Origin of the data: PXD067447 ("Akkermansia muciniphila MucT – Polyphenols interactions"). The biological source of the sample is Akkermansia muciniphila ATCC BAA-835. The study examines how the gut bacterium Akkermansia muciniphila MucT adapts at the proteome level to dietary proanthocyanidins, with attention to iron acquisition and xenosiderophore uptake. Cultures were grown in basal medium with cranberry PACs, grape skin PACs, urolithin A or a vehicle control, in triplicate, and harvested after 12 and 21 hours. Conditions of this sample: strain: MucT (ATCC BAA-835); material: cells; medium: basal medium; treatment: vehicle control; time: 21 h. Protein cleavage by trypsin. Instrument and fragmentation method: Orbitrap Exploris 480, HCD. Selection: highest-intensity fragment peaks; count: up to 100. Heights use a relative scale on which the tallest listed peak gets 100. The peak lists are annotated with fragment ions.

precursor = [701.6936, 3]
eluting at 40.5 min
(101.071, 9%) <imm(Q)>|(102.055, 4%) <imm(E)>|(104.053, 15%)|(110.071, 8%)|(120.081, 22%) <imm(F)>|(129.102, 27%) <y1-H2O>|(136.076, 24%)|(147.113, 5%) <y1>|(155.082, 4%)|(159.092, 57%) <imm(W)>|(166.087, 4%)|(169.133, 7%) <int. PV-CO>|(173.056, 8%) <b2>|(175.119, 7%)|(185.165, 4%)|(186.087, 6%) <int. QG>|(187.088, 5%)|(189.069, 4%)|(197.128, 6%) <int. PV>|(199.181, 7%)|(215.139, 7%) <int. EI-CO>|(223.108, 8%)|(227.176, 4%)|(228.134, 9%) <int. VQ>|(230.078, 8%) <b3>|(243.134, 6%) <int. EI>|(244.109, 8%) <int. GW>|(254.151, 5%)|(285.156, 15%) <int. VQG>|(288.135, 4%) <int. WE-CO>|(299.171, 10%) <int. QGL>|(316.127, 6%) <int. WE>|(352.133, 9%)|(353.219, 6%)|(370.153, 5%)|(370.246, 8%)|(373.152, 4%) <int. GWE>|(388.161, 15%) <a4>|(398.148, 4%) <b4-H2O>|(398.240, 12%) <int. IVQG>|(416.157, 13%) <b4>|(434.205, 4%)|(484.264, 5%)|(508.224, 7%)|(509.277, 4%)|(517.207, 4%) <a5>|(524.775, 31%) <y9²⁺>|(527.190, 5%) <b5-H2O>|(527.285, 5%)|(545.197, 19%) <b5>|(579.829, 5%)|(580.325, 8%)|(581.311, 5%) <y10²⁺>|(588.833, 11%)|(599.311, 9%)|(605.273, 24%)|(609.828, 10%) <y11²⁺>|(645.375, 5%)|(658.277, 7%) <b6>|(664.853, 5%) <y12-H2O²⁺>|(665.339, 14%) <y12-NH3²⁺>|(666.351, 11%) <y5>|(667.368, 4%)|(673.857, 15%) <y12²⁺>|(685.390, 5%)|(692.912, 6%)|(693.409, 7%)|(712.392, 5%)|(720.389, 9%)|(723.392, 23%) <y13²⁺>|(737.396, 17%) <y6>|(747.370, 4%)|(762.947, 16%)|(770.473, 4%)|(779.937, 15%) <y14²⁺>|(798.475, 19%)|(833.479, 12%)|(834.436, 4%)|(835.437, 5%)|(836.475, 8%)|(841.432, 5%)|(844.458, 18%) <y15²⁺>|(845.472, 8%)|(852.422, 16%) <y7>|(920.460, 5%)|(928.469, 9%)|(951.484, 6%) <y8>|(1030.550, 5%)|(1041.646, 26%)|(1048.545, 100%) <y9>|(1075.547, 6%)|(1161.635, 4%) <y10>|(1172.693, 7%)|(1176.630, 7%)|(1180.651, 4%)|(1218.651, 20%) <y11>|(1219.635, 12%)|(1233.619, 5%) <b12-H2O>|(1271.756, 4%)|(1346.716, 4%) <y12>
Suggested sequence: DGGWEIVQGLPVDAFSREK
Estimated probability: 0.90
Also possible: n/a
Mods: none
Calculated mass: 2102.0433 Da
Precursor error: +7.5 ppm
Backbone bonds with an ion: 14 of 18
Source protein: Malate dehydrogenase (mdh, B2UKY5)
Taxon: Akkermansia muciniphila